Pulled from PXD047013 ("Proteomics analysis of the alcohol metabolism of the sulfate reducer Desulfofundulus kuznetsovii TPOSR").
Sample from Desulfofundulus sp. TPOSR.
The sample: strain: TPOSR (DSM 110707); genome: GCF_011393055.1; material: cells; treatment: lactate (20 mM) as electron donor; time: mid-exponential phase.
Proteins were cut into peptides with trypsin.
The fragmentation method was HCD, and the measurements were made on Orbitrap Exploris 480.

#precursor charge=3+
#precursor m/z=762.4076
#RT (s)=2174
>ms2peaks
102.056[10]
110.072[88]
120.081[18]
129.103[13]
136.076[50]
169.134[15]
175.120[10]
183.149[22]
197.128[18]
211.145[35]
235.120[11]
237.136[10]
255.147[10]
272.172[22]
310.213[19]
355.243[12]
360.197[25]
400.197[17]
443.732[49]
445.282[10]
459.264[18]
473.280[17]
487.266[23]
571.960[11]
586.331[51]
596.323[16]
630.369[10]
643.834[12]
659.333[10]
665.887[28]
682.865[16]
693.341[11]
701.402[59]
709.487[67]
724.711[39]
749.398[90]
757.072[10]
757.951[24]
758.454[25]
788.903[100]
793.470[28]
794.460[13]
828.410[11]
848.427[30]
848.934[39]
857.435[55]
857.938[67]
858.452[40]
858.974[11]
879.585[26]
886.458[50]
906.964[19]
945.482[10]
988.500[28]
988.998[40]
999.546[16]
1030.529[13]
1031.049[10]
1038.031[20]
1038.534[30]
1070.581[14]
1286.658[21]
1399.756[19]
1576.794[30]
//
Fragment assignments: 175.120 y1 +R, 272.172 y2 +P, 487.266 y4 +SQ, 586.331 y5 +V, 749.398 y6 +Y, 886.458 y7 +H, 443.732 y7++, 999.546 y8 +L, 1070.581 y9 +A, 682.865 y11++ +FF, 1576.794 y13 +PD, 788.903 y13++, 857.435 y14++ +H, 906.964 y15++ +V, 988.500 y16++ +Y, 659.333 y16+++, 1038.031 y17++ +V, 724.711 y18+++ +P, 211.145 b2 +LP, 310.213 b3 +V, 473.280 b4 +Y, 1286.658 b11, 643.834 b11++, 1399.756 b12 +L, 255.147 y2-NH3, 848.427 y14-H2O++, 848.934 y14-NH3++, 183.149 a2, 445.282 a4, 169.134 int. PV-CO, 197.128 int. PV, 235.120 int. HP, 237.136 int. VH, 360.197 int. PVY, 459.264 int. PVYV, 596.323 int. PVYVH, 110.072 immonium H, 120.081 immonium F, 136.076 immonium Y, 857.938 y14++ M+1, 988.998 y16++ M+1, 1038.534 y17++ M+1
Hits:
- LPVYVHPDFFALHYVSQPR: 99%
PTMs: none
Monoisotopic mass: 2284.1793 Da
Error: +9.5 ppm
Share of listed intensity explained: 74%
Cleavages seen: 15 of 18
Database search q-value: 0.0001
Measured neutral mass: 2284.201 Da